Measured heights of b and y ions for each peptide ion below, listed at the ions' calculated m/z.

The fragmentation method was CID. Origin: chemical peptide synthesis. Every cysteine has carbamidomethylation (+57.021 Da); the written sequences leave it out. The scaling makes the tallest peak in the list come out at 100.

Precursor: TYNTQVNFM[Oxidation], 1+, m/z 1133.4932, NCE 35
379.161 4 b3
427.165 12 y3
480.209 5 b4
526.233 29 y4
608.267 16 b5
654.292 20 y5
707.336 59 b6
755.339 17 y6
821.379 24 b7
869.382 25 y7
968.447 100 b8
1032.446 1 y8

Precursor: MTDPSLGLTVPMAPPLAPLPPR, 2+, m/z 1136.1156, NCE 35
348.122 1 b3
369.224 1 y3
482.309 1 y4
532.207 1 b5
579.361 4 y5
580.336 1 y11^2
645.291 2 b6
650.398 3 y6
678.397 1 y13^2
702.313 1 b7
763.482 1 y7
785.463 1 y15^2
815.397 6 b8
860.535 1 y8
870.516 1 y17^2
914.032 1 y18^2
916.444 6 b9
957.588 32 y9
962.558 13 y19^2
1015.513 43 b10
1020.072 1 y20^2
1028.625 10 y10
1112.566 1 b11
1159.666 1 y11
1243.606 1 b12
1256.718 100 y12
1314.643 14 b13
1355.787 11 y13
1411.696 1 b14
1456.834 11 y14
1508.749 1 b15
1569.919 2 y15
1621.833 1 b16
1626.940 7 y16
1692.870 2 b17
1740.024 1 y17
1827.056 1 y18
1903.007 2 b19
1924.109 1 y19

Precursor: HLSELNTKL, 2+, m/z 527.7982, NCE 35
234.116 2 b4^2
238.147 1 y4^2
251.150 65 b2
260.197 8 y2
338.182 3 b3
347.680 1 b6^2
359.211 1 y6^2
361.245 6 y3
398.203 4 b7^2
459.269 1 y8^2
462.251 9 b8^2
467.225 11 b4
475.287 5 y4
580.309 14 b5
588.372 10 y5
694.352 29 b6
717.414 6 y6
795.400 46 b7
804.446 100 y7
917.530 21 y8
923.495 6 b8

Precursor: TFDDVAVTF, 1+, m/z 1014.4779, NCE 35
364.150 2 b3
366.202 1 y3
437.239 1 y4
479.177 6 b4
536.308 1 y5
578.246 10 b5
649.283 33 b6
651.335 1 y6
748.351 100 b7
766.362 2 y7
849.399 64 b8
913.430 1 y8

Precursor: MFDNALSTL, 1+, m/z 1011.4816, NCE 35
320.182 1 y3
394.143 3 b3
433.266 1 y4
504.303 2 y5
508.186 6 b4
579.223 28 b5
618.346 10 y6
692.307 88 b6
733.373 16 y7
779.339 34 b7
880.387 100 b8
880.441 100 y8

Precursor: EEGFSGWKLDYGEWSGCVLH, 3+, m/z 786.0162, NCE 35
259.092 2 b2
264.634 1 y4^2
269.161 4 y2
293.144 1 y5^2
316.114 1 b3
336.660 2 y6^2
368.229 4 y3
429.700 23 y7^2
461.209 1 b8^2
463.182 3 b4
494.221 3 y8^2
522.732 4 y9^2
528.260 11 y4
550.214 2 b5
575.264 3 b10^2
585.281 82 y5
604.264 12 y10^2
607.236 2 b6
656.796 6 b11^2
661.777 4 y11^2
672.313 100 y6
685.307 5 b12^2
718.319 7 y12^2
749.828 17 b13^2
793.315 5 b7
842.868 16 b14^2
858.393 70 y7
875.406 9 y14^2
886.384 32 b15^2
903.917 17 y15^2
914.894 4 b16^2
921.410 4 b8
947.433 65 y16^2
987.435 10 y8
994.910 3 b17^2
1020.967 8 y17^2
1034.494 3 b9
1044.444 24 b18^2
1044.457 24 y9
1113.999 3 y19^2
1149.521 7 b10
1207.520 6 y10
1312.584 3 b11
1322.547 2 y11
1369.606 2 b12
1435.631 1 y12
1498.649 6 b13
1684.728 1 b14
1828.781 1 b16

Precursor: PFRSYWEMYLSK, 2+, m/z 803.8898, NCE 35
234.145 12 y2
245.128 1 b2
347.229 21 y3
401.230 15 b3
419.206 5 b6^2
483.727 19 b7^2
488.262 5 b4
510.292 24 y4
549.247 48 b8^2
560.263 3 y8^2
630.779 32 b9^2
641.333 42 y5
651.325 17 b5
681.829 10 y10^2
687.321 11 b10^2
730.837 11 b11^2
755.363 8 y11^2
770.375 19 y6
837.404 25 b6
956.455 11 y7
966.447 87 b7
1097.487 74 b8
1119.518 4 y8
1206.550 16 y9
1260.551 82 b9
1362.651 3 y10
1373.635 100 b10
1460.667 36 b11
1509.719 1 y11